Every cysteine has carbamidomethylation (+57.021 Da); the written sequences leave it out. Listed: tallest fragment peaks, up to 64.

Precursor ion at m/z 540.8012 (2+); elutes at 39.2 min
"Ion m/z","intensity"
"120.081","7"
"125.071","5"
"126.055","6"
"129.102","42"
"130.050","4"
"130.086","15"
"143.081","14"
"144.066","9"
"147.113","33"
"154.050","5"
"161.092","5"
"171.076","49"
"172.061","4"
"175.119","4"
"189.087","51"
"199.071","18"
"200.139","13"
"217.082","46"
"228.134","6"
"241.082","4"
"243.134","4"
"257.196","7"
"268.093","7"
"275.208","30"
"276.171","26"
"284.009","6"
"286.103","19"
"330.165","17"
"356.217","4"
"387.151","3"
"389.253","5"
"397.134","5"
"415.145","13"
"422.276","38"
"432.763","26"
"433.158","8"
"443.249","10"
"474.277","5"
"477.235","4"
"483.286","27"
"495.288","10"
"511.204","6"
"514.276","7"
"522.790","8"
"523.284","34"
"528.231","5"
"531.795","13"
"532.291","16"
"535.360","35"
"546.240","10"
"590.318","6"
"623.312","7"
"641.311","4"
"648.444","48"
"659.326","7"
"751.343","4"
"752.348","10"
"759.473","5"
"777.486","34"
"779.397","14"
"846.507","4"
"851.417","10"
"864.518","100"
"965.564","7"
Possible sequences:
#1 N(deam)TSELLFKK | 0.99
Modified residues: deamidation on N1; Molecular formula: C49H81N11O16; Precursor mass error: +1.5 ppm; Intensity explained: 73%; Bonds covered: 8 of 8; From protein: Oxidoreductase NAD-binding domain-containing protein 1 (OXNAD1, Q96HP4); Protein's organism: Homo sapiens; Neutral mass: 1079.588 Da; Stretches of unproven order: none
Assigned peaks:
120.08,imm. F
129.10,y1-H2O+
130.09,y1-NH3+
147.11,y1+
189.09,a2+
199.07,b2-H2O+
217.08,b2+
243.13,internal EL
257.20,y2-H2O+
275.21,y2+
276.17,internal FK
286.10,b3-H2O+
330.17,internal SEL
356.22,internal ELL
389.25,internal LFK
415.15,b4-H2O+
422.28,y3+
432.76,y7++
433.16,b4+
443.25,internal SELL
474.28,y8-H2O++
483.29,y8++
528.23,b5-H2O+
531.80,precursor-H2O++
532.29,precursor-NH3++
535.36,y4+
546.24,b5+
641.31,b6-H2O+
648.44,y5+
659.33,b6+
759.47,y6-H2O+
777.49,y6+
846.51,y7-H2O+
864.52,y7+
965.56,y8+

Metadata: The sample was obtained from Homo sapiens. Protease: trypsin. Fragmentation was carried out by HCD.